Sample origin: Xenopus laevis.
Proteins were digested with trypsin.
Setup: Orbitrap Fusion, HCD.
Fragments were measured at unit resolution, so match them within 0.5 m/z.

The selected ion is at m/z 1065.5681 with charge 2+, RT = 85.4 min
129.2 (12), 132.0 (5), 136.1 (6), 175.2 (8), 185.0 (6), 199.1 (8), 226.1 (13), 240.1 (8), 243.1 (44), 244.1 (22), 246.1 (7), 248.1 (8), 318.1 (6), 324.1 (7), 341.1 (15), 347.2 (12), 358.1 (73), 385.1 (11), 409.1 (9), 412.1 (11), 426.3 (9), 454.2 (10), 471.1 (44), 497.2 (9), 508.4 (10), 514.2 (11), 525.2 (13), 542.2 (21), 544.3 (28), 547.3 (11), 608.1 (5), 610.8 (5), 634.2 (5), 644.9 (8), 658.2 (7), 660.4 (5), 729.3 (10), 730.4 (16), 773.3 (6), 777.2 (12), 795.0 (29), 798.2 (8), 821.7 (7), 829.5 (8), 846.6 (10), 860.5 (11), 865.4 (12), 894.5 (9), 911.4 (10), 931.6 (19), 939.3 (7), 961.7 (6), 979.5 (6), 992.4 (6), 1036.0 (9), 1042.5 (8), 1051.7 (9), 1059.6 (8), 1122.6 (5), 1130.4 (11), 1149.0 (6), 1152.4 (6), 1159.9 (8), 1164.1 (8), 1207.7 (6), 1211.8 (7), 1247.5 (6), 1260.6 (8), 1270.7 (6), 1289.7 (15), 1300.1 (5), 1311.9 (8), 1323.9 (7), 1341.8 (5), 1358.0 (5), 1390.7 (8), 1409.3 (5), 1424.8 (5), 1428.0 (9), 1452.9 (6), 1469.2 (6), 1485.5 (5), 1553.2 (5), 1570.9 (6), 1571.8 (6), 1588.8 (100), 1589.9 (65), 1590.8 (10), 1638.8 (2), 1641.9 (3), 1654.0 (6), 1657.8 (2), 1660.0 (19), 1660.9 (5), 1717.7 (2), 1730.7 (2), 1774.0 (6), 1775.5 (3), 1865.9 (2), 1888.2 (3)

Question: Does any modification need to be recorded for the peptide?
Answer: No reportable modification.

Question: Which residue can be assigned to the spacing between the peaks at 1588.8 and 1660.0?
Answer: Measured gap 71.2 versus residue mass 71.0: a match to alanine (A).

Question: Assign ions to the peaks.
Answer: 248.1 y2 | 347.2 y3 | 547.3 y5 | 660.4 y6 | 773.3 y7 | 860.5 y8 | 931.6 y9 | 1059.6 y10 | 1289.7 y12 | 1390.7 y13 | 1588.8 y15 | 795.0 y15(2+) | 1660.0 y16 | 243.1 b2 | 358.1 b3 | 471.1 b4 | 542.2 b5 | 1270.7 b12 | 129.2 y1-H2O | 1570.9 y15-H2O | 1641.9 y16-H2O | 226.1 b2-NH3 | 341.1 b3-NH3 | 454.2 b4-NH3 | 525.2 b5-NH3 | 1865.9 b18-NH3 | 514.2 a5 | 1589.9 y15 M+1 | 1660.9 y16 M+1

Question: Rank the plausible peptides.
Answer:
1. NQDLAPTTTEQASILSLVTK [99%]

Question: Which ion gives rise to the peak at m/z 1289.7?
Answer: The signal at m/z 1289.7 corresponds to y12, namely the last 12 residues (TEQASILSLVTK), charge 1+.

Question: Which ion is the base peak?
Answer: The signal at m/z 1588.8 corresponds to y15, namely the last 15 residues (PTTTEQASILSLVTK), charge 1+.